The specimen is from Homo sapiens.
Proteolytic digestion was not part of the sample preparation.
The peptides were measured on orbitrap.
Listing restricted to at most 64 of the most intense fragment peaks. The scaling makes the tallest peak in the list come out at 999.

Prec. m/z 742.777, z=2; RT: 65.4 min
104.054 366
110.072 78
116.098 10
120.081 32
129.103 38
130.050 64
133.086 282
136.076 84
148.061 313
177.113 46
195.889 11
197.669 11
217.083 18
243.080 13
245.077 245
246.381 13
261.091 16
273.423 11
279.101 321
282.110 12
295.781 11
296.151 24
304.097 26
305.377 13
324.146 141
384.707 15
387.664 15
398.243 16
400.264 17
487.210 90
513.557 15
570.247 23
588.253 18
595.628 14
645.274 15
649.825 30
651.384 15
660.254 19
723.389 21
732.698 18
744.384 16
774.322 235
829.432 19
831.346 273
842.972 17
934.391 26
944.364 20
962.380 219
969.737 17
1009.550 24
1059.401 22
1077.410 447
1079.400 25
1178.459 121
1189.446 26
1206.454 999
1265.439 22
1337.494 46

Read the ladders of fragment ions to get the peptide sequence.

Neutral precursor mass: 1483.539 Da, from m/z 742.777 at charge 2+.

For the b series, read from the N-terminus and start from a proton (1.007):
b2 324.146: +323.139 = possibly H + W
b3 487.210: +163.064 = Y
b4 588.253: +101.043 = T
b5 645.274: +57.021 = G
b6 774.322: +129.048 = E
b7 831.346: +57.024 = G
b8 962.380: +131.034 = M
b9 1077.410: +115.030 = D
b10 1206.454: +129.044 = E
b11 1337.494: +131.040 = M
From the last b ion to the whole peptide (MH+, less water): 129.04 = E

These singly charged ions give only part of the sequence: {323.139}YTGEGMDEME.

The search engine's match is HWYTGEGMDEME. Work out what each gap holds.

323.139 Da is HW, whose residues add up to 323.138.
The whole peptide comes to 1483.538 Da, against 1483.539 measured.

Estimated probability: 99%
Peaks accounted for: 104.054 = imm. M; 110.072 = imm. H; 130.050 = y1-H2O; 136.076 = imm. Y; 148.061 = y1; 217.083 = int. DE-CO; 245.077 = int. DE; 261.091 = y2-H2O; 279.101 = y2; 296.151 = a2; 304.097 = int. GMD; 324.146 = b2; 387.664 = b6(2+); 487.210 = b3; 570.247 = b4-H2O; 588.253 = b4; 645.274 = b5; 774.322 = b6; 831.346 = b7; 934.391 = a8; 962.380 = b8; 1059.401 = b9-H2O; 1077.410 = b9; 1178.459 = a10; 1206.454 = b10; 1337.494 = b11